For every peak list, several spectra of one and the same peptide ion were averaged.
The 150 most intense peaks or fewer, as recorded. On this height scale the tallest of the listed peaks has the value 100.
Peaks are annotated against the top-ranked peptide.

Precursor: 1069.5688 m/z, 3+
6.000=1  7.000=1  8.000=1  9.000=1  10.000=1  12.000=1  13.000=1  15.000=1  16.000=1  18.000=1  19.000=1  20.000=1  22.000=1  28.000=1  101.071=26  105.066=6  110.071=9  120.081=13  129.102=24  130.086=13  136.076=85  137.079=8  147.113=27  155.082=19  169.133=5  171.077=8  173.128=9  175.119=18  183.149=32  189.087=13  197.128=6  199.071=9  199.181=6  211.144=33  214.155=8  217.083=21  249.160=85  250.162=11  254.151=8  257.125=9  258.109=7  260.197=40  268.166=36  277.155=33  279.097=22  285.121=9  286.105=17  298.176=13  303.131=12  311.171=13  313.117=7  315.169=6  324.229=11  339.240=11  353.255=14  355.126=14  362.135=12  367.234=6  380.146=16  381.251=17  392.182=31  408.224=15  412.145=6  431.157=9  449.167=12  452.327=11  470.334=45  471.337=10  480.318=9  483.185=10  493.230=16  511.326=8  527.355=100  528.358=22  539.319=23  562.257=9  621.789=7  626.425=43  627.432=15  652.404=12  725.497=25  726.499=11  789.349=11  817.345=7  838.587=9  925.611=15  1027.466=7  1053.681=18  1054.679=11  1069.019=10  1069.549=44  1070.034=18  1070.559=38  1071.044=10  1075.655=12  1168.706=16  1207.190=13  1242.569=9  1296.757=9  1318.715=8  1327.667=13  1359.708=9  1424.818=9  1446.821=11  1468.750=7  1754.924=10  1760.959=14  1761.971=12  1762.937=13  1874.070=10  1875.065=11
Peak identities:
  147.113 y1 +K
  260.197 y2 +L
  470.334 y4 +PL
  527.355 y5 +G
  626.425 y6 +V
  725.497 y7 +V
  838.587 y8 +I
  925.611 y9 +S
  1053.681 y11 +GA
  1168.706 y12 +D
  1296.757 y13 +Q
  1424.818 y14 +Q
  277.155 b2 +IY
  817.345 b7
  1027.466 b9 +PL
  1242.569 b11 +SQ
  1468.750 b13 +IL
  129.102 y1-H2O
  130.086 y1-NH3
  452.327 y4-H2O
  249.160 a2
  789.349 a7
  155.082 internal GP
  171.077 internal TS-H2O
  183.149 internal PL-CO
  189.087 internal TS
  211.144 internal PL
  254.151 internal VGP
  257.125 internal QQ
  268.166 internal GPL
  285.121 internal SSQ-H2O
  298.176 internal PLS
  303.131 internal SSQ
  315.169 internal SQV
  324.229 internal PLL
  367.234 internal VGPL
  381.251 internal GPLL
  539.319 internal PLSQI
  652.404 internal PLSQIL
  101.071 Q immonium
  136.076 Y immonium
  137.079 Y immonium iso1
  250.162 a2 iso1
  471.337 y4 iso1
  528.358 y5 iso1
  627.432 y6 iso1
  726.499 y7 iso1
  1054.679 y11 iso1
ID: IYDTSSQPLSQILSQVQQDGASIVVGPLLK, carrying a sodium ion in place of a proton (+21.982 Da) at an undetermined site
Probability correct: 99%
Runners-up: n/a
Source protein: Penicillin-binding protein activator LpoA (lpoA, P45464) | Taxon: Escherichia coli

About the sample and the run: Species of origin: Escherichia coli. Note that fragmentation was by HCD.